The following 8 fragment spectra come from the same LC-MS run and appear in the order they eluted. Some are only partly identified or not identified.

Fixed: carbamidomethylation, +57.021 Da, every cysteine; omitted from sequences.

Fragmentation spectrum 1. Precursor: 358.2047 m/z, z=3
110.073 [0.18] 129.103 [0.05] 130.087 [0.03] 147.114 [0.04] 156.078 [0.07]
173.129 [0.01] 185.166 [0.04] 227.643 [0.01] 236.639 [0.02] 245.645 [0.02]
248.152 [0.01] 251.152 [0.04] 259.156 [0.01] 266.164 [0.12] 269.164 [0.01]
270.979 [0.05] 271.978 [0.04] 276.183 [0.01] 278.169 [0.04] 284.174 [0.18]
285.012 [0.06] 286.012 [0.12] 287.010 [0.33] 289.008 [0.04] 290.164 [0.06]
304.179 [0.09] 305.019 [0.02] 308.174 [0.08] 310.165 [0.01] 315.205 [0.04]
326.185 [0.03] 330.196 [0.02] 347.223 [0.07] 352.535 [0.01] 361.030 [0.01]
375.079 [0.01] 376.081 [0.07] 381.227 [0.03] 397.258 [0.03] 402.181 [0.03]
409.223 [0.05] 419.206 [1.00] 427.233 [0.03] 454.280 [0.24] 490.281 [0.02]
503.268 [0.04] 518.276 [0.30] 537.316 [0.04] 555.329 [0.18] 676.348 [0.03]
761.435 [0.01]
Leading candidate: RFDVTGIHK
Estimated confidence: 0.99
Close rivals: none
PTMs: none
Order not fixed by the main ion series: R1-F2
Annotated peaks: H immonium at 110.073; y1-H2O at 129.103; y1-NH3 at 130.087; y1 at 147.114; y4 2+ at 227.643; IH internal at 251.152; y2-H2O at 266.164; y5-H2O 2+ at 269.164; a2 at 276.183; y5 2+ at 278.169; y2 at 284.174; b2 at 304.179; GIH internal at 308.174; b5 2+ at 310.165; y3 at 397.258; b3-NH3 at 402.181; TGIH internal at 409.223; b3 at 419.206; y4 at 454.280; a4 at 490.281; b4 at 518.276; y5-H2O at 537.316; y5 at 555.329; b6 at 676.348

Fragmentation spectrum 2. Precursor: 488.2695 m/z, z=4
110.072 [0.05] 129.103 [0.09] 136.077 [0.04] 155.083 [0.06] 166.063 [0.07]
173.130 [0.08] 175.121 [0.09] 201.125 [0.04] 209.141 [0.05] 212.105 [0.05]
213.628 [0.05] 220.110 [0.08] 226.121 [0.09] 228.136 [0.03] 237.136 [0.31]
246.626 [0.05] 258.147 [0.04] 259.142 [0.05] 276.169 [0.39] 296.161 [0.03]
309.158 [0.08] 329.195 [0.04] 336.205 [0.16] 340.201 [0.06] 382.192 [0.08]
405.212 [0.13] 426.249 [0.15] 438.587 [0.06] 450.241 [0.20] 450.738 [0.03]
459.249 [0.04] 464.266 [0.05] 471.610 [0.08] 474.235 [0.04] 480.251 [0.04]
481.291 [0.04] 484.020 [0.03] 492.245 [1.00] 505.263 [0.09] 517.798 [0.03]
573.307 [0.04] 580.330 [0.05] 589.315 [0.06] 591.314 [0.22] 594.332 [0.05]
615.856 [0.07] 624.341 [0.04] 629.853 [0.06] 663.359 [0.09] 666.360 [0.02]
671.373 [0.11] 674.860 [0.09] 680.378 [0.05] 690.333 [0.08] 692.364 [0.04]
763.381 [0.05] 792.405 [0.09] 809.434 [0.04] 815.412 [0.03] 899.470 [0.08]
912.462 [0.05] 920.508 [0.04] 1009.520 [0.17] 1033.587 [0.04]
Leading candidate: VHVQQAEKLPGATVSETR
Estimated confidence: 0.99
Close rivals: none
PTMs: none
Order not fixed by the main ion series: V1-H2, Q5-A6, P10-G11
Annotated peaks: H immonium at 110.072; PG internal at 155.083; TV-CO internal at 173.130; y1 at 175.121; TV internal at 201.125; a2 at 209.141; PGA internal at 226.121; VQ internal at 228.136; b2 at 237.136; y4 2+ at 246.626; EK internal at 258.147; y2-NH3 at 259.142; y2 at 276.169; y5 2+ at 296.161; b3 at 336.205; y3 at 405.212; b4 at 464.266; y4-H2O at 474.235; y4 at 492.245; y5-H2O at 573.307; y5 at 591.314; b11 2+ at 594.332; b12 2+ at 629.853; b6 at 663.359; b13-H2O 2+ at 671.373; b13 2+ at 680.378; y6 at 692.364; b7 at 792.405; y9-H2O at 899.470; b8 at 920.508; b9 at 1033.587
Likely interfering peptide: IPNKPPPEYPGPR/3 at m/z 487.94, with y3 at 329.195; y4 at 426.249; y5 at 589.315; y7 at 815.412; y8 at 912.462; y9 at 1009.520

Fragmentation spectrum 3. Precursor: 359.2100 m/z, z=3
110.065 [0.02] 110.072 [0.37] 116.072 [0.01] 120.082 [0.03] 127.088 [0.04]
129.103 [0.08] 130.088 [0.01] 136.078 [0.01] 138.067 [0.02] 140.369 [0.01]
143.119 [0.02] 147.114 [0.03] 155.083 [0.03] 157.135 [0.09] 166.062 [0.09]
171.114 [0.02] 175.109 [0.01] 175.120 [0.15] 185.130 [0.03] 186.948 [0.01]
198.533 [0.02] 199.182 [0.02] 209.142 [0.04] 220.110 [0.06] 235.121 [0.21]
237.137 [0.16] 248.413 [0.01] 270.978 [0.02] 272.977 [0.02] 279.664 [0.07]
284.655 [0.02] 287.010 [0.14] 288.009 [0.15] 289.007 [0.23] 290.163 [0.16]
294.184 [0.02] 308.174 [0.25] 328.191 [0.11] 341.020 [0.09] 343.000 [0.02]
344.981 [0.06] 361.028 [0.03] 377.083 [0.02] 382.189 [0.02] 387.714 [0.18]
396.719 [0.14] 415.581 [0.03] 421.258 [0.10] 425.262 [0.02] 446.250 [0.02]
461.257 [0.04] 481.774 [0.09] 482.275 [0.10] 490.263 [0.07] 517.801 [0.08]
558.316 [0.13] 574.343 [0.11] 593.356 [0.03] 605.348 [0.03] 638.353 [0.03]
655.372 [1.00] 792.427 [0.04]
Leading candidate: [Acetyl]-QIHPRNLR
Estimated confidence: 0.30
Close rivals: none
Annotated peaks: H immonium at 110.072; y1 at 175.120

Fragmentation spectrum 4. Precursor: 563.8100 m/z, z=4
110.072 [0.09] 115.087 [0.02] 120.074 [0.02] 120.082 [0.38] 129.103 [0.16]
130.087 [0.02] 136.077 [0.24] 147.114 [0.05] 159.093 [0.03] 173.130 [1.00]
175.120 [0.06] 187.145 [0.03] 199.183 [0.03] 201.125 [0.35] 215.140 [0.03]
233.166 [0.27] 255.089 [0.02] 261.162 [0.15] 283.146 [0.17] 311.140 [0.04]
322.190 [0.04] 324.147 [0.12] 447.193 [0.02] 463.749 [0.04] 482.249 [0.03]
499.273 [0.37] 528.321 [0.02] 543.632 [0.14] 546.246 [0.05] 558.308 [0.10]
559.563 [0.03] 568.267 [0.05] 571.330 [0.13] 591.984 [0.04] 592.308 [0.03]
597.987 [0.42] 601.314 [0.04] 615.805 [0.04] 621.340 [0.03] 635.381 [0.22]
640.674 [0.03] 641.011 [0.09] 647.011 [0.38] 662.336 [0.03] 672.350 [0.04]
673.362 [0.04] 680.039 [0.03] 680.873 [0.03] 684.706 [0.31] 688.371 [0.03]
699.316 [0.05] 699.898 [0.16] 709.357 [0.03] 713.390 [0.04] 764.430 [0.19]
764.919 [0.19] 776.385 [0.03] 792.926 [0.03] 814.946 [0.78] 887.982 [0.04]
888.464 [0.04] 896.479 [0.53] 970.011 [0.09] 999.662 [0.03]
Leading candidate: SLLFYTEEKSVRQIGTQPR
Estimated confidence: 0.99
Close rivals: none
PTMs: none
Order not fixed by the main ion series: S1-L2, T6-E7, S10-I14, G15-P18
Annotated peaks: F immonium at 120.082; Y immonium at 136.077; a2 at 173.130; y1 at 175.120; b2 at 201.125; LF-CO internal at 233.166; LF internal at 261.162; FY-CO internal at 283.146; FY internal at 311.140; y14 3+ at 543.632; y5 at 558.308; y10 2+ at 571.330; y15 3+ at 597.987; y11 2+ at 635.381; y16 3+ at 647.011; y17 3+ at 684.706; y12 2+ at 699.898; y14 2+ at 814.946; y15 2+ at 896.479; y16 2+ at 970.011

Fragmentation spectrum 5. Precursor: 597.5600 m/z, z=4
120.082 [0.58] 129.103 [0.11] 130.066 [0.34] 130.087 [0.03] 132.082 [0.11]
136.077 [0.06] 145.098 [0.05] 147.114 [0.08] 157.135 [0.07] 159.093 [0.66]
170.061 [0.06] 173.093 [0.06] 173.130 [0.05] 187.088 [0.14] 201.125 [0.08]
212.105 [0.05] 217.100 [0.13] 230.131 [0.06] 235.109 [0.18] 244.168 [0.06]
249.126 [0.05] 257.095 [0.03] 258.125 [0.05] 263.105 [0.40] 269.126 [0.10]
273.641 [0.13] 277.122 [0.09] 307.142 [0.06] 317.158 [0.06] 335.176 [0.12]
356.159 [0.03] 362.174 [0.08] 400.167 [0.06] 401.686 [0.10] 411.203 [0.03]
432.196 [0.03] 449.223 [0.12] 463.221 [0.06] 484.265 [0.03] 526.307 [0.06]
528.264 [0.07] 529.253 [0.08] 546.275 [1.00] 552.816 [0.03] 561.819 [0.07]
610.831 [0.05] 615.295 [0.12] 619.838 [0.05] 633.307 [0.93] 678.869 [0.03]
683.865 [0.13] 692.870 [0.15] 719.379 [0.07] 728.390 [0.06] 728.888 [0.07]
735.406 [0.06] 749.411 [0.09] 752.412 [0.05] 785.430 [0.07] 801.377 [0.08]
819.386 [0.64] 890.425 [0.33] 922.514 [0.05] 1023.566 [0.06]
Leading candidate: FDVTGIHKNSITALAWSPNGMK
Estimated confidence: 0.90
Close rivals: none
PTMs: none
Order not fixed by the main ion series: F1-D2, G5-A13, G20-M21
Annotated peaks: F immonium at 120.082; y1-H2O at 129.103; y1-NH3 at 130.087; TA-CO internal at 145.098; y1 at 147.114; W immonium at 159.093; TA internal at 173.093; VT-CO internal at 173.130; VT internal at 201.125; PN internal at 212.105; AW-CO internal at 230.131; a2 at 235.109; AW internal at 258.125; b2 at 263.105; PNG internal at 269.126; y5 2+ at 273.641; y6 2+ at 317.158; y3 at 335.176; SPNG internal at 356.159; b3 at 362.174; PNGM internal at 400.167; y7-NH3 2+ at 401.686; y4-NH3 at 432.196; y4 at 449.223; b4 at 463.221; y5 at 546.275; y6-H2O at 615.295; y6 at 633.307; b13-H2O 2+ at 683.865; b13 2+ at 692.870; b14 2+ at 749.411; y7-H2O at 801.377; y7 at 819.386; y8 at 890.425

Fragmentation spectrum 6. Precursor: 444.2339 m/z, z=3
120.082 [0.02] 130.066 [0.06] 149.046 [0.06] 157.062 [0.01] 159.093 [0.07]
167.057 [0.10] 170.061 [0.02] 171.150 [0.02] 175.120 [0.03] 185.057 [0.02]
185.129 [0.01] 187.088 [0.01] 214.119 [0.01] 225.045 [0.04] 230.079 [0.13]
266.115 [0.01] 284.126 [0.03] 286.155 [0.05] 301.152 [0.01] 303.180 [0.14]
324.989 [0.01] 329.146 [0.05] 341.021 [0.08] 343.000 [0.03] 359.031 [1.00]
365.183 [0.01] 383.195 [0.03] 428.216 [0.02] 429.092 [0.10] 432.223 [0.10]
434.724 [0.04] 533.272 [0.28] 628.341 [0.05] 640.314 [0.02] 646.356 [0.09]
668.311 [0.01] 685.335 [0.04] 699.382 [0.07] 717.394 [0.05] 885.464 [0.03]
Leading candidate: NN[Deamidated]VVWALTEQR
Estimated confidence: 0.55
Close rivals: N[Deamidated]NVVWALTEQR - 0.40
The doubt is over which residue is modified.
Annotated peaks (top candidate): W immonium at 159.093; y1 at 175.120; AL internal at 185.129; b2 at 230.079; y2-NH3 at 286.155; a3 at 301.152; y2 at 303.180; b3 at 329.146; b4 at 428.216; y3 at 432.223; y4 at 533.272; y5-H2O at 628.341; y5 at 646.356; b6-NH3 at 668.311; b6 at 685.335; y6-H2O at 699.382; y6 at 717.394; y7-H2O at 885.464

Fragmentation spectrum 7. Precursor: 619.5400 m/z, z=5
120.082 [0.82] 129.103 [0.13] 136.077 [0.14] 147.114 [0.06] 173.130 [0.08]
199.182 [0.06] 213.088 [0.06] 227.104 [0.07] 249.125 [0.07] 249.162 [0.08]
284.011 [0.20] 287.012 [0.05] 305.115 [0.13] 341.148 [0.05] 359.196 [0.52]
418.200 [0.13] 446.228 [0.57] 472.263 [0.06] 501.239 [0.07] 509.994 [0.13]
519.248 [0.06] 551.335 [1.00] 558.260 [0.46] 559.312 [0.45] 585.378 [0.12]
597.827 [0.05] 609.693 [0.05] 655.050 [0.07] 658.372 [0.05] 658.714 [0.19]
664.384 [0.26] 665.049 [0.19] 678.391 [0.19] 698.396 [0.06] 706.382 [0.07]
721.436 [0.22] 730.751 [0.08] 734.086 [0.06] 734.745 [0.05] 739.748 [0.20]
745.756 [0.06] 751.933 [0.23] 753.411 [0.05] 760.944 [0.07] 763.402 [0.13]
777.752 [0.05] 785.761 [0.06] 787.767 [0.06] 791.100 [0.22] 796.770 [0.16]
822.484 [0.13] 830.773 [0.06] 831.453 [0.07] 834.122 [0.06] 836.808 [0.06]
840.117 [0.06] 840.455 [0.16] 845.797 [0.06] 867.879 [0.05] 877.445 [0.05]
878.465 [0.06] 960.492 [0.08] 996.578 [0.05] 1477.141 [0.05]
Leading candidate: RPYEKGRLIIEFKVNFPENGFLSPDK
Estimated confidence: 0.90
Close rivals: none
PTMs: none
Order not fixed by the main ion series: R1-E11, K13-F16, P17-E18, P24-D25
Annotated peaks: F immonium at 120.082; y1-H2O at 129.103; Y immonium at 136.077; y1 at 147.114; PD internal at 213.088; PE internal at 227.104; PEN internal at 341.148; y3 at 359.196; y4 at 446.228; y5 at 559.312; b16 3+ at 664.384; b11 2+ at 678.391; y6 at 706.382; b18 3+ at 739.748; b12 2+ at 751.933; y7 at 763.402; b20 3+ at 796.770; b21 3+ at 845.797; y8 at 877.445

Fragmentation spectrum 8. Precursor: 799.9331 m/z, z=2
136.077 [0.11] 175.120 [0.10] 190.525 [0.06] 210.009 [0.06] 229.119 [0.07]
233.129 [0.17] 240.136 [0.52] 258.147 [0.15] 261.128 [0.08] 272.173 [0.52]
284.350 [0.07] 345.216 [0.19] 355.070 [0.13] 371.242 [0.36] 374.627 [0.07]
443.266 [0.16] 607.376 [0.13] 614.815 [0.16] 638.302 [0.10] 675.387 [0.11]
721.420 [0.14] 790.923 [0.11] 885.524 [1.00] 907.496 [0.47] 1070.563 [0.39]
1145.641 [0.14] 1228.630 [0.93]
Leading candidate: GSLIGTYWNHVVPR
Estimated confidence: 0.99
Close rivals: none
PTMs: none
Order not fixed by the main ion series: G1-L3, I4-T6, H10-V11
Annotated peaks: Y immonium at 136.077; y1 at 175.120; b3-H2O at 240.136; b3 at 258.147; y2 at 272.173; y3 at 371.242; y5 at 607.376; b11 2+ at 614.815; y6 at 721.420; precursor-H2O 2+ at 790.923; y7 at 907.496; y8 at 1070.563; b11 at 1228.630

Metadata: The sample was obtained from Homo sapiens. The proteins were cleaved with trypsin. The method of fragmentation was HCD.